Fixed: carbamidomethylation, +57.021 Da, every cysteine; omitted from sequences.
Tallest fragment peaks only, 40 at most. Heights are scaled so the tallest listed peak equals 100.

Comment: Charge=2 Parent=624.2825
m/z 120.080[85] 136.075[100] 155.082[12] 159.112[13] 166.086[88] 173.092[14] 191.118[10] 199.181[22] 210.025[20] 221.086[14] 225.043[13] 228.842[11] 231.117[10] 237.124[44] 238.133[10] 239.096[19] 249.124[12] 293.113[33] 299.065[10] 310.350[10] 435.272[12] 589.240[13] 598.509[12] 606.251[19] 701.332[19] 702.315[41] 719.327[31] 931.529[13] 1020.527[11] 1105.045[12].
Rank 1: QFSENIYEAF 85%
Mods: none
Molecular formula: C58H78N12O19
Monoisotopic mass: 1246.5506 Da
Share of listed intensity explained: 63%
Bond coverage: 4 of 9
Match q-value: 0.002
Organism: Homo sapiens
Neutral mass: 1246.550 Da
Fragment ions:
136.08	imm(Y)
166.09	y1
120.08	imm(F)
237.12	y2
702.32	b6-NH3
293.11	int. YE
719.33	b6
701.33	b6-H2O
606.25	b5

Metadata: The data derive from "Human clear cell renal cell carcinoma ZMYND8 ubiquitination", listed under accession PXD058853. The sample is from Homo sapiens. The study asks how the ubiquitin ligase adaptor SPOP modifies ZMYND8 in clear cell renal cell carcinoma and drives mTOR inhibitor resistance. For this dataset, tagged ZMYND8 was co-expressed with ubiquitin and SPOP in 293T cells and immunopurified (anti-HA or anti-Flag) to map ubiquitination sites. Conditions of this sample: strain: HEK293T; material: cell lysate immunoprecipitate; genotype: overexpression of tagged ZMYND8, ubiquitin and SPOP. For digestion, trypsin was used. For these measurements the instrument was LTQ Orbitrap Elite. The peak lists were processed by MaxQuant, which moves fragments of known charge to their 1+ m/z.